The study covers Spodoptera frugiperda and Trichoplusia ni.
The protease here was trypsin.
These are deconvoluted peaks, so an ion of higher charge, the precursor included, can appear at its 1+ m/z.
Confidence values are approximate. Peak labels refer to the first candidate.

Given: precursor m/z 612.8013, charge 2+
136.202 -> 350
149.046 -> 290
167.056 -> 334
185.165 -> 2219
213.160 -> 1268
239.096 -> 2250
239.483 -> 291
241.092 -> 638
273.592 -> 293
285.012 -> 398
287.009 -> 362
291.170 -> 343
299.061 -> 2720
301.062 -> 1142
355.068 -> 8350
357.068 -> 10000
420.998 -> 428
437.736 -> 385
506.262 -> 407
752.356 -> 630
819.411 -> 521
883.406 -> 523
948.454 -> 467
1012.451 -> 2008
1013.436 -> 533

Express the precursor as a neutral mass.
The calculation (m/z − 1.00728) × 2 returns 1223.588 Da.

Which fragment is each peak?
a2 = 185.165, y9 = 1012.451, b2 = 213.160, y7 = 752.356, y8 = 883.406, y8-CH4SO = 819.411, y9-CH4SO = 948.454, y5 = 506.262, y3 = 291.170

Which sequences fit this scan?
{"VLEMVM[Oxidation]NTSGK": "90%", "VLEM[Oxidation]VMNTSGK": "5%"}
The site of the modification is ambiguous.

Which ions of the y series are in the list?
y3, y5, y7, y8 and y9.